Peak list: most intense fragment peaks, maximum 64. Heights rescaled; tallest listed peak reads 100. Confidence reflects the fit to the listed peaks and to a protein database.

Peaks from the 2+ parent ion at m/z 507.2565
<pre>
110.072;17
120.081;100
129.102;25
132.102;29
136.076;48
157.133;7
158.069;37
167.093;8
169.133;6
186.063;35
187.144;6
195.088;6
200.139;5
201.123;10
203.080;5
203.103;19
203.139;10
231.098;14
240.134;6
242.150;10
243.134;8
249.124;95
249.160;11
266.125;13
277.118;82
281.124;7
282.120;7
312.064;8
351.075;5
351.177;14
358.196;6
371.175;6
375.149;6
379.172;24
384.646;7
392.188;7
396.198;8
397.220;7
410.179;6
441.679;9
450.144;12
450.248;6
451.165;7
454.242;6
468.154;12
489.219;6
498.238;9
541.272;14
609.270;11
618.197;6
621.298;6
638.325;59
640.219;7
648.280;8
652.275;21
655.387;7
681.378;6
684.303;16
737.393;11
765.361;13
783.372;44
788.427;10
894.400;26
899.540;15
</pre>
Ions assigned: y1 +L = 132.102, y3 +HQ = 397.220, y4 +G = 454.242, y5 +S = 541.272, y6 +P = 638.325, y7 +V = 737.393, b2 +FE = 277.118, y2-H2O = 242.150, y2-NH3 = 243.134, y6-NH3 = 621.298, a2 = 249.124, internal GH-CO = 167.093, internal GH = 195.088, internal HQ = 266.125, internal SGH = 282.120, internal PSGH = 379.172, internal SGHQ = 410.179, immonium H = 110.072, immonium F = 120.081
Candidate: FEVPSGHQL, secure
Modified residues: none; Molecular formula: C46H68N12O14; Theoretical neutral mass: 1012.4978 Da; Precursor error: +0.6 ppm; Bonds covered: 6 of 8; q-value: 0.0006; Source protein: Protein AHNAK2 (AHNAK2, Q8IVF2); Residues: 5591-5599; Observed mass: 1012.498 Da

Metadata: The origin of the sample is Homo sapiens. Sample conditions: material: lung tumor tissue; clinical group: non-small cell lung carcinoma; extract: MHC class I immunoprecipitation (W6/32), eluted peptides. No protease digestion was performed before the peptides were measured. Spectra were acquired on orbitrap.